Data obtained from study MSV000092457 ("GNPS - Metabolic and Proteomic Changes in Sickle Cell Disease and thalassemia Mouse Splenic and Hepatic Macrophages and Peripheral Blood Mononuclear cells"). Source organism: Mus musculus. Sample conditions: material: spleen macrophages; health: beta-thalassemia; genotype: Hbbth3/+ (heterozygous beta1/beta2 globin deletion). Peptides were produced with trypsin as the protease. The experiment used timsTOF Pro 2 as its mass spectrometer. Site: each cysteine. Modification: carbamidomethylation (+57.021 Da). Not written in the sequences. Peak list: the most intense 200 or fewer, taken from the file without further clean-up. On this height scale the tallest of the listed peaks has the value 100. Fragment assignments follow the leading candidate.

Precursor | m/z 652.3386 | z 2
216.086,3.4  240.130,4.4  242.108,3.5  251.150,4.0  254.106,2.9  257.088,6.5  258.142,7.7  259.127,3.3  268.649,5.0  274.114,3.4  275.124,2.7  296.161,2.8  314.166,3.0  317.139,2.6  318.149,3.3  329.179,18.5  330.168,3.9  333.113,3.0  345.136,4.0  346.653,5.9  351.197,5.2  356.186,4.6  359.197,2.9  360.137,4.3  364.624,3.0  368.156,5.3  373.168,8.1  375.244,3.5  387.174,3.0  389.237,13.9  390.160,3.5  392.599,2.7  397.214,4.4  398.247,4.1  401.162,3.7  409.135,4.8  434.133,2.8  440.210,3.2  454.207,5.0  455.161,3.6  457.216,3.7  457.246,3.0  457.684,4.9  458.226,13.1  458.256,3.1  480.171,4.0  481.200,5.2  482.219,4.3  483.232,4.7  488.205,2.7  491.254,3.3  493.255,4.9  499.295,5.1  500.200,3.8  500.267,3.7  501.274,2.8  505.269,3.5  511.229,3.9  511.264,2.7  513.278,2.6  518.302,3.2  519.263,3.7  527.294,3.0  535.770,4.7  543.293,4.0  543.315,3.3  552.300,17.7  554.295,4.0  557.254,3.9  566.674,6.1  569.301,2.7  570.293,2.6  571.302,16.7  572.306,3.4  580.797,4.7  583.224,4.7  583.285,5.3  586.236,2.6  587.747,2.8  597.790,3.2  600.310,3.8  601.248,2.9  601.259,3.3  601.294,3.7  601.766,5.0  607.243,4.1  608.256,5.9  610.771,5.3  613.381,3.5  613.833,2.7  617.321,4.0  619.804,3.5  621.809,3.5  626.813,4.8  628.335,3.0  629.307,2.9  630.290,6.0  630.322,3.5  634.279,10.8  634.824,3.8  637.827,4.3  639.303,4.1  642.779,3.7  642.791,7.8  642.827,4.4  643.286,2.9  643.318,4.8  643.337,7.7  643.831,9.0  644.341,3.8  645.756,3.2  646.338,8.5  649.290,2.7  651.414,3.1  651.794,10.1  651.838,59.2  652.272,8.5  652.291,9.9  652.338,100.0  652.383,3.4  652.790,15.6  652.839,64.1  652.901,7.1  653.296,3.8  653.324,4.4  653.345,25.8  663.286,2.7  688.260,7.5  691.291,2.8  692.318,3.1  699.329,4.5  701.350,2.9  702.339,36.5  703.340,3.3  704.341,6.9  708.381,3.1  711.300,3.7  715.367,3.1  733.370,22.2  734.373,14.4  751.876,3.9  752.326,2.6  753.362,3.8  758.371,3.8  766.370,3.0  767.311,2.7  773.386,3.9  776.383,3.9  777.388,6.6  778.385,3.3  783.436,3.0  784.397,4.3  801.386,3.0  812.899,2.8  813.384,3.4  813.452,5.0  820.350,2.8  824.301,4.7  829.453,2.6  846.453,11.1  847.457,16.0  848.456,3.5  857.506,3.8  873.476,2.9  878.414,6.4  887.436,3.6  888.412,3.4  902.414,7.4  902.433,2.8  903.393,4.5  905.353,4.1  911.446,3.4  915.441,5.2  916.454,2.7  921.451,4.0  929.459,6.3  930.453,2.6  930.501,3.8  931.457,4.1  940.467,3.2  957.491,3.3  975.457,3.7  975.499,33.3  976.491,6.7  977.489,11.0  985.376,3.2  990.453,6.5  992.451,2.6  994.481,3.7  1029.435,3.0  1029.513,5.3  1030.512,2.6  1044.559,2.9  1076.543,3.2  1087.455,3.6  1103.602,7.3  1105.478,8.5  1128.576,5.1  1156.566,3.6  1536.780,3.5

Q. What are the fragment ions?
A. y3 = 389.237, y5 = 646.338, y6 = 733.370, y7 = 846.453, y8 = 975.499, y9 = 1103.602, y9(2+) = 552.300, b3 = 329.179, b4 = 458.226, b5 = 571.302, b8 = 915.441, y2-H2O = 258.142, y2-NH3 = 259.127, y4-H2O = 499.295, y4-NH3 = 500.267, y5-H2O = 628.335, y5-NH3 = 629.307, y6-H2O = 715.367, y8-H2O = 957.491, y9-H2O(2+) = 543.293, b4-H2O = 440.210, a5 = 543.315, parent-H2O(2+) = 643.337, parent-NH3(2+) = 643.831, parent(2+) = 652.338, internal-SEQ = 345.136, internal-KELS = 458.256, b5 13C = 572.306, parent(2+) 13C = 652.839, y6 13C = 734.373

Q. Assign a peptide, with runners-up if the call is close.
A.
* AEKELSEQIEK: 0.99

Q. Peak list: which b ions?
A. b3, b4, b5 and b8.

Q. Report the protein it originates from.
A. Ezrin (Ezr, P26040), residues 361 to 371.

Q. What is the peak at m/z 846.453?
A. m/z 846.453: y7, the last 7 residues (LSEQIEK), charge 1+.

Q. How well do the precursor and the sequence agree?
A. The deviation from the calculated m/z of 652.3406 is -3.1 ppm.